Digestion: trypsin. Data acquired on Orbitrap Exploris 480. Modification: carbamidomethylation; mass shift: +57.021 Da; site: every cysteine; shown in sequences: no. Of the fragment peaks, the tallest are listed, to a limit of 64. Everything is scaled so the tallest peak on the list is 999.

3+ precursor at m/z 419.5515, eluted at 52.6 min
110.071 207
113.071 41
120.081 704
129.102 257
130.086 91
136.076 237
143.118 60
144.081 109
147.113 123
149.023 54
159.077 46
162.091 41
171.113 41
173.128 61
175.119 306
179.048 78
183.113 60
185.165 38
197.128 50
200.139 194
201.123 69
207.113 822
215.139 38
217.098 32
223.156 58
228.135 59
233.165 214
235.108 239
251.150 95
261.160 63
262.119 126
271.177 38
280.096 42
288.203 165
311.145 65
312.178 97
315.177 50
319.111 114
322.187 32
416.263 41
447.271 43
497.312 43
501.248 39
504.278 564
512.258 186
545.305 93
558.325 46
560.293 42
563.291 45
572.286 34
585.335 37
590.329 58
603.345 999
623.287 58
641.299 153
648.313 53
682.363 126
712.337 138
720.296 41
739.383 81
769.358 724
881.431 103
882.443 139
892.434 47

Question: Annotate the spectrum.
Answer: y1+ at 175.119, y2+ at 312.178, y4+ at 512.258, y5+ at 641.299, y6+ at 712.337, y7+ at 769.358, y8+ at 882.443, y10++ at 572.286, b2+ at 261.160, b5+ at 545.305, y5-H2O+ at 623.287, a2+ at 233.165, imm(H) at 110.071, imm(F) at 120.081

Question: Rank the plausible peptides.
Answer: LFNLGAEAEHR (very high)

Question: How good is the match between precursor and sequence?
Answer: Against the calculated m/z of 419.5509, the error is +1.4 ppm.